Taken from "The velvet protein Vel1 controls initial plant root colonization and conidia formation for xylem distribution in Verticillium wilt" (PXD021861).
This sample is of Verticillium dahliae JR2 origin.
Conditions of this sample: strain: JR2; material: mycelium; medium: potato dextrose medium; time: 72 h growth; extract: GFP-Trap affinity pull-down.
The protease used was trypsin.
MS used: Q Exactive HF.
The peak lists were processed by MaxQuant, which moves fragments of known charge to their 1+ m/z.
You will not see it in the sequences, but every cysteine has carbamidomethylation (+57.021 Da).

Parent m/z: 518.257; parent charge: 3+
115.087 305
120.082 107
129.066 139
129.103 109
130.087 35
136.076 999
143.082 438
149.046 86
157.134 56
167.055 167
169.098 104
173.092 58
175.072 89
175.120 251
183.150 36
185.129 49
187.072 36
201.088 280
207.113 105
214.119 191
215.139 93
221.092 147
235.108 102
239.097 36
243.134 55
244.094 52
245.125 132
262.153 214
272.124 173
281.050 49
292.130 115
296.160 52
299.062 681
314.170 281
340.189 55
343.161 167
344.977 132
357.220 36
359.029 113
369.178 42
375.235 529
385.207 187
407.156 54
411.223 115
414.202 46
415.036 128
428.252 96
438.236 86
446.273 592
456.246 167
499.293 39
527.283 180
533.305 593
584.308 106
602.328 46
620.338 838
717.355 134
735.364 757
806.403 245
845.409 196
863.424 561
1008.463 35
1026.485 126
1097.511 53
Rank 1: AAAELAYGADSSALSR
Confidence: very high
Theoretical neutral mass: 1551.7529 Da | Matched intensity: 81% | Bonds covered: 14 of 15 | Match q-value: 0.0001
Ions assigned: 136.076 -> immonium Y | 620.338 -> y6 | 735.364 -> y7 | 533.305 -> y5 | 446.273 -> y4 | 863.424 -> y9 | 375.235 -> y3 | 143.082 -> b2 | 115.087 -> a2 | 314.170 -> int AEL | 201.088 -> int AE | 175.120 -> y1 | 806.403 -> y8 | 262.153 -> y2 | 845.409 -> y9-18 | 214.119 -> b3 | 385.207 -> int AAEL | 527.283 -> b6 | 272.124 -> int AAE | 456.246 -> b5 | 343.161 -> b4 | 221.092 -> int YG | 129.066 -> int GA | 717.355 -> y7-18 | 245.125 -> y2-17 | 1026.485 -> y10 | 292.130 -> int AYG | 207.113 -> int AY-28 | 235.108 -> int AY | 428.252 -> a5 | 215.139 -> int EL-28 | 175.072 -> int SS | 438.236 -> b5-18 | 173.092 -> int AE-28 | 157.134 -> int LA-28 | 243.134 -> int EL | 407.156 -> int YGAD | 296.160 -> int AEL-18 | 244.094 -> int GAD | 185.129 -> int LA | 602.328 -> y6-18 | 187.072 -> int AD